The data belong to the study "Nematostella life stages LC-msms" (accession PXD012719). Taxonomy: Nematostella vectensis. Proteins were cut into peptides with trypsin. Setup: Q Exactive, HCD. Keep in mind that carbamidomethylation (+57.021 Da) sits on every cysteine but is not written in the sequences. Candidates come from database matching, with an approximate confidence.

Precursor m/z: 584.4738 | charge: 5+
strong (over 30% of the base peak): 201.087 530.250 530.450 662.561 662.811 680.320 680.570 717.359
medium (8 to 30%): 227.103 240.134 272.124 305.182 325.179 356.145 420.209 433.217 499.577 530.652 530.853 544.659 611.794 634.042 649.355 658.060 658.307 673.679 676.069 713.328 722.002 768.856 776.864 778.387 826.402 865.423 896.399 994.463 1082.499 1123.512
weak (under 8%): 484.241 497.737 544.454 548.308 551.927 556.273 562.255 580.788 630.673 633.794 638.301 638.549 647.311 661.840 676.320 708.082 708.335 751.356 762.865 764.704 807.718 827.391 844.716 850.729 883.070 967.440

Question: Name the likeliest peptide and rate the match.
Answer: AEAPEEKPAEDSKDQAVEESETKDASK
Certainty: confident
Other possibilities: -

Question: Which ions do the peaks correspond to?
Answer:
- 305.182: y3
- 420.209: y4
- 548.308: y5
- 649.355: y6
- 325.179: y6²⁺
- 778.387: y7
- 865.423: y8
- 433.217: y8²⁺
- 994.463: y9
- 497.737: y9²⁺
- 1123.512: y10
- 562.255: y10²⁺
- 611.794: y11²⁺
- 647.311: y12²⁺
- 768.856: y14²⁺
- 1082.499: y20²⁺
- 722.002: y20³⁺
- 764.704: y21³⁺
- 807.718: y22³⁺
- 850.729: y23³⁺
- 883.070: y24³⁺
- 530.250: y24⁵⁺
- 544.454: y25⁵⁺
- 201.087: b2
- 272.124: b3
- 638.301: y12-H2O²⁺
- 356.145: int(PEE)
- 484.241: int(PEEK)
- 530.450: y24⁵⁺ iso1
- 530.652: y24⁵⁺ iso2
- 530.853: y24⁵⁺ iso3
- 544.659: y25⁵⁺ iso1